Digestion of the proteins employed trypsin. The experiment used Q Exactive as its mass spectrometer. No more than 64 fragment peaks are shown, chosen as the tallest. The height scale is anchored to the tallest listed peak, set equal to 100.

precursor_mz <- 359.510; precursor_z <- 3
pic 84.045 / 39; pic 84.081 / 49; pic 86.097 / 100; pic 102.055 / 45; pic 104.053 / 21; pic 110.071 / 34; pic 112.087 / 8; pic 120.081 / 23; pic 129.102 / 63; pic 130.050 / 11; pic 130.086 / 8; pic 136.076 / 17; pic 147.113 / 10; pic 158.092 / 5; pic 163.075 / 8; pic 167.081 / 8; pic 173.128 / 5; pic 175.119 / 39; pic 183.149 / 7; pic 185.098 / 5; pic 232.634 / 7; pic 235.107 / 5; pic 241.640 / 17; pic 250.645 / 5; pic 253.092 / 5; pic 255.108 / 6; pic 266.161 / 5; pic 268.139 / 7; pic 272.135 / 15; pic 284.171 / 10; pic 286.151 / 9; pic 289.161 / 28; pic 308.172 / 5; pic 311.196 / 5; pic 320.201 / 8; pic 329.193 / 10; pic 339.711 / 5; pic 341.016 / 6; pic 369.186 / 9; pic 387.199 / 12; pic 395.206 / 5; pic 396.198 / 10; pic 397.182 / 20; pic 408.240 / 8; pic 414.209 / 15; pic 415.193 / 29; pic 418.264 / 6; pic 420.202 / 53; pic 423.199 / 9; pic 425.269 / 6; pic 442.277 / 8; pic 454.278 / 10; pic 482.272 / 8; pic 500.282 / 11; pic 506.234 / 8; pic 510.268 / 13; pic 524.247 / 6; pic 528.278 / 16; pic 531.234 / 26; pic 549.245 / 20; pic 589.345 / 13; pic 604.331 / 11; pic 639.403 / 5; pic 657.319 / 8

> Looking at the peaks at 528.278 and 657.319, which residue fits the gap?
The gap is 129.041, which matches glutamate (E), residue mass 129.043.

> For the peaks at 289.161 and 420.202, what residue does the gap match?
A difference of 131.041 is observed; it matches methionine (M), residue mass 131.040.

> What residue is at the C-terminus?
The residue is arginine (R).

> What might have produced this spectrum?
Q(+0.98)REIEMNR
Assignment confidence: secure, 98%
Also possible: nothing close

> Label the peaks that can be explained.
mz,ion
86.097,immonium L/I
420.202,y3+
102.055,a1+
84.045,immonium E-H2O
175.119,y1+
415.193,b3+
289.161,y2+
531.234,y4-H2O+
104.053,immonium M
549.245,y4+
397.182,b3-H2O+
528.278,b4+
272.135,y2-NH3+
510.268,b4-H2O+
387.199,a3+
500.282,a4+
286.151,b2+
112.087,immonium R-NH3
657.319,b5+
268.139,b2-H2O+
158.092,y1-NH3+

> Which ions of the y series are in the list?
y1, y2, y3 and y4.

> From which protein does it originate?
Unconventional myosin-VI (MYO6, Q9UM54, Homo sapiens), residues 1168 to 1175.